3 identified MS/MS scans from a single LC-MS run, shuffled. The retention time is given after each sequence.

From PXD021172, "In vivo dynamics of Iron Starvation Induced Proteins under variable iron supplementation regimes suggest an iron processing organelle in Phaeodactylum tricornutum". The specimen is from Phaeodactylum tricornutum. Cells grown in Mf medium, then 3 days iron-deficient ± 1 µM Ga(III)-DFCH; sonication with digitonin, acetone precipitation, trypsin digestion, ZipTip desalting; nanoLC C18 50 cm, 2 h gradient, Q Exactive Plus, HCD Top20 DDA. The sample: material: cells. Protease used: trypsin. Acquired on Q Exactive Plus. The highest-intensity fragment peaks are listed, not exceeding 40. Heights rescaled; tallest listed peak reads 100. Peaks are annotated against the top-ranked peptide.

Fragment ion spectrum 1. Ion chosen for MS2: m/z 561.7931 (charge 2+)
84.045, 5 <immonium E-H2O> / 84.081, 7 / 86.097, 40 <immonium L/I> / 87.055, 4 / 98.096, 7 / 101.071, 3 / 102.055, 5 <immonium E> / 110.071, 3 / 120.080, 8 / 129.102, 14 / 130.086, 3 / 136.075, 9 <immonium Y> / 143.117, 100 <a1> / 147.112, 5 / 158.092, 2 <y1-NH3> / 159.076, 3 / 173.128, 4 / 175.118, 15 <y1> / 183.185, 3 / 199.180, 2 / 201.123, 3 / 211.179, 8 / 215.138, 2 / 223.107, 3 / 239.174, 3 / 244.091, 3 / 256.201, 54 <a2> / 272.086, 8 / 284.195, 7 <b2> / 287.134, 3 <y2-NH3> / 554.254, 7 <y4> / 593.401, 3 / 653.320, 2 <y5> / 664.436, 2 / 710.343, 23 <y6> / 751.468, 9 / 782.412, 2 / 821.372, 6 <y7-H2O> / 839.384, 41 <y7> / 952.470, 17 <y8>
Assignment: (+57.02)-LLEGVSYER (fairly high)
Eluted at 36.1 min

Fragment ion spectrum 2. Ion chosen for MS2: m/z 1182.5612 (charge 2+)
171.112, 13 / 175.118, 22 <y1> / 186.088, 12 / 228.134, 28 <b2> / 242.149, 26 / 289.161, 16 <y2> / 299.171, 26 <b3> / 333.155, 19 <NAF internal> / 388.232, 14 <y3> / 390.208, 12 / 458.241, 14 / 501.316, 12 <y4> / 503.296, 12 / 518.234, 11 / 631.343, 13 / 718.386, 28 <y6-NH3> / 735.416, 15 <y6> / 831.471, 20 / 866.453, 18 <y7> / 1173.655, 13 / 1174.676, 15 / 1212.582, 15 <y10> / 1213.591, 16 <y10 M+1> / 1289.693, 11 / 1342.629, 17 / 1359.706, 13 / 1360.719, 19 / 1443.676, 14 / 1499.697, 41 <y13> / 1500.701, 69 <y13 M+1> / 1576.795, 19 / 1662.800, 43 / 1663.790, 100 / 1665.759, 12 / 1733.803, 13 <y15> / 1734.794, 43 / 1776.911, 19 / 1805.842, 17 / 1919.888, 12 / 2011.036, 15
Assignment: INAFNAAYGTESC(+57.02)VMSFIVNR (high)
Eluted at 79.0 min

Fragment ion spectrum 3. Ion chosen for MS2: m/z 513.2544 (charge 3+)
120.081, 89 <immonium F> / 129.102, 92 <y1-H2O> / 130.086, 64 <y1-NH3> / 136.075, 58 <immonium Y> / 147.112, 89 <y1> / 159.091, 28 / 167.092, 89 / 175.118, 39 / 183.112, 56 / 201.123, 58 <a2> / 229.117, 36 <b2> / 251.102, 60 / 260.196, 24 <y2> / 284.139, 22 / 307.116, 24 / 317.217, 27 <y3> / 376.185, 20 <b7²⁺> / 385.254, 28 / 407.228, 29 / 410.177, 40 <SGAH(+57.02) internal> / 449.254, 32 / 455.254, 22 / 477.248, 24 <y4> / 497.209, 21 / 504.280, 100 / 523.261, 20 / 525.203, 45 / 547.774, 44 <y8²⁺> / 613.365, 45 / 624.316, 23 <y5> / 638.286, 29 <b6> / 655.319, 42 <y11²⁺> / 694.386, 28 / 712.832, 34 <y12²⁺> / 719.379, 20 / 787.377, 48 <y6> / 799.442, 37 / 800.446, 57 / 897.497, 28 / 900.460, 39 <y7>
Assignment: LDSGAH(+57.02)IYFC(+57.02)GLK (fairly high)
Eluted at 42.1 min